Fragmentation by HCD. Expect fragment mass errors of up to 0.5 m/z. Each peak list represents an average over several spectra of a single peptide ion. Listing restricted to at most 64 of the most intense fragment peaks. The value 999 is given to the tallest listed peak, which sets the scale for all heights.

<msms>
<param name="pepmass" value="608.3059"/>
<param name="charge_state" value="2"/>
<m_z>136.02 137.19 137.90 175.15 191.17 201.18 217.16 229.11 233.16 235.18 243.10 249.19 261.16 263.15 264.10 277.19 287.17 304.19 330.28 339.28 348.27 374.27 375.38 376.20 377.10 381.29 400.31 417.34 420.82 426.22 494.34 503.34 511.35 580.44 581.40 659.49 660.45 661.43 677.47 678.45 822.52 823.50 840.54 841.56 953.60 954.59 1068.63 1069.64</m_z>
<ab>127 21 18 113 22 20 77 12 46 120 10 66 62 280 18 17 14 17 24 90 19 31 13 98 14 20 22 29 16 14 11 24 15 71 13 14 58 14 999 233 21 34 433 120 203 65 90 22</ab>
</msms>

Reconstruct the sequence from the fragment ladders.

The neutral mass calculated from the precursor m/z 608.3059 and charge 2+ is 1214.597 Da.

In the y series, reading runs from the C-terminus and begins at water plus a proton (19.018):
y1 175.15: +156.13 = R
y3 417.34: +242.19 = maybe E + L/I, or K/Q + N; order not shown
y4 580.44: +163.10 = Y
y5 677.47: +97.03 = P
y6 840.54: +163.07 = Y
y7 953.60: +113.06 = L/I
y8 1068.63: +115.03 = D
Going from the last y ion to the whole peptide (MH+): 146.97 = F

b series, read from the N-terminus, starting from a proton (1.007):
b2 263.15: +262.14 = maybe D + F, or D + M(+15.99), or M + M, or V + Y; order not shown
b3 376.20: +113.05 = L/I

What the steps support is FDLYPY<242.19>R; they leave the rest open. Leu and Ile weigh the same, so both are written L.

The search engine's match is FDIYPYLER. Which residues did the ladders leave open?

- LE: calculated 242.127, observed 242.19
Its calculated mass is 1214.597 Da, and the precursor gives 1214.597.

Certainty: 99%
Assigned peaks:
677.47: y5
840.54: y6
263.15: b2
678.45: y5 M+1
953.60: y7
136.02: Y immonium
841.56: y6 M+1
235.18: a2
175.15: y1
376.20: b3
339.28: y5++
1068.63: y8
580.44: y4
954.59: y7 M+1
660.45: y5-NH3
823.50: y6-NH3
417.34: y3
330.28: y5-H2O++
1069.64: y8 M+1
400.31: y3-NH3
822.52: y6-H2O
348.27: a3
661.43: y5-NH3 M+1
377.10: b3 M+1
581.40: y4 M+1